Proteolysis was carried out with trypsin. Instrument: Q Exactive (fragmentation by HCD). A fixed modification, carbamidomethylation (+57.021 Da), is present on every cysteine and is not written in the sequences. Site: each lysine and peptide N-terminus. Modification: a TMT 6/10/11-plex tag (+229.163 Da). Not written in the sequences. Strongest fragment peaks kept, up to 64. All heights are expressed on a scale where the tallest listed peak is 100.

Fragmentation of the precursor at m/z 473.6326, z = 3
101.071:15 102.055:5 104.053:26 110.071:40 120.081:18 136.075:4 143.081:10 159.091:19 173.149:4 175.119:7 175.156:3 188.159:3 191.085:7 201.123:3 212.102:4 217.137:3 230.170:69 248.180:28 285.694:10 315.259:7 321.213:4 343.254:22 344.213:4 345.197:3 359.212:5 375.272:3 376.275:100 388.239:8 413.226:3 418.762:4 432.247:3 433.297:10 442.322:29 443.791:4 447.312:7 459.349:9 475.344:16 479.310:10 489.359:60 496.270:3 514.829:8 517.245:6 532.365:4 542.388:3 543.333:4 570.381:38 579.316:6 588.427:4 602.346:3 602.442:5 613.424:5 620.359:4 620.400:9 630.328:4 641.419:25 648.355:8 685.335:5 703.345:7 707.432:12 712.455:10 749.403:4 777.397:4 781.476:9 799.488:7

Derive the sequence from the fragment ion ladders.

Given a precursor m/z of 473.6326 and a charge of 3+, the neutral mass equals 1417.876 Da.

y ladder as read from the C-terminus, with water plus a proton (19.018) as the base:
y1 376.275: +357.257 = K(+229.16)
y2 489.359: +113.084 = L/I
y3 620.400: +131.041 = M
y4 707.432: +87.032 = S
Gap from the last y ion to MH+: 711.45 = residues left unassigned

b ions: N-terminus first, starting mass one proton (1.007):
b1 343.254: +342.247 = L/I with the terminal +229.16
b2 442.322: +99.068 = V
b3 570.381: +128.059 = Q
b4 641.419: +71.038 = A
b5 712.455: +71.036 = A
b6 799.488: +87.033 = S
Between the last b ion and the whole peptide (MH+ - H2O): 601.38 = residues left unassigned

The match is the peptide LVQAASMLK. Its calculated mass is 1417.873 Da. The mass differences alone cannot distinguish L from I.

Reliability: confident
Peak assignments: 101.071 is Q immonium; 104.053 is M immonium; 143.081 is internal-AA; 230.170 is whole tag; 315.259 is a1; 343.254 is b1; 376.275 is y1; 442.322 is b2; 489.359 is y2; 542.388 is a3; 570.381 is b3; 613.424 is a4; 620.400 is y3; 641.419 is b4; 707.432 is y4; 712.455 is b5; 781.476 is b6-H2O; 799.488 is b6